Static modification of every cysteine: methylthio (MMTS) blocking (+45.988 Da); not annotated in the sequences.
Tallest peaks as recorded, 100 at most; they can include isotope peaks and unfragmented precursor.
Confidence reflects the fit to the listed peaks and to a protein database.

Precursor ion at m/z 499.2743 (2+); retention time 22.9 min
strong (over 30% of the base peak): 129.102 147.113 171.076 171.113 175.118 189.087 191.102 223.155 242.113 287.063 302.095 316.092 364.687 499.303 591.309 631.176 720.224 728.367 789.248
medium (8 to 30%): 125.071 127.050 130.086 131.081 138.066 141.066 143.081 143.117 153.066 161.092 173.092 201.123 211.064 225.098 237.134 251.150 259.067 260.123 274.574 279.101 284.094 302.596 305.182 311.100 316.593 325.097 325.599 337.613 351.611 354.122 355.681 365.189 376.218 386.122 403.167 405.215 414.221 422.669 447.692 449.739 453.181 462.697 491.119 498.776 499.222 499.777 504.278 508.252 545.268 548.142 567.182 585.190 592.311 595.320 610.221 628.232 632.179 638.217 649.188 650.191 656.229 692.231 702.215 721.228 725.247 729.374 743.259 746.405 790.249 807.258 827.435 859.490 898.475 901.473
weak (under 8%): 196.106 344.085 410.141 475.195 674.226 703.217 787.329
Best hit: VAVHSTIDR [99%]
Theoretical neutral mass: 996.5352 Da
Backbone bonds with an ion: 7 of 8
Protein: Biotin carboxylase (AXG93_669s1170, A0A176W9Z8)
Taxon: Marchantia polymorpha
Peptide ends: one end was not made by the enzyme
Order taken from the database: I7-D8
Peak labels:
143.117 → a2
171.113 → b2
175.118 → y1
355.681 → y6-H2O++
364.687 → y6++
365.189 → y6++ M+1
405.215 → y7-H2O++
414.221 → y7++
449.739 → y8++
504.278 → y4
591.309 → y5
592.311 → y5 M+1
595.320 → b6
728.367 → y6
729.374 → y6 M+1
827.435 → y7
898.475 → y8

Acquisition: The sample is from Marchantia polymorpha. Enzymatic digestion was performed using trypsin. Setup: Orbitrap Exploris 480, HCD.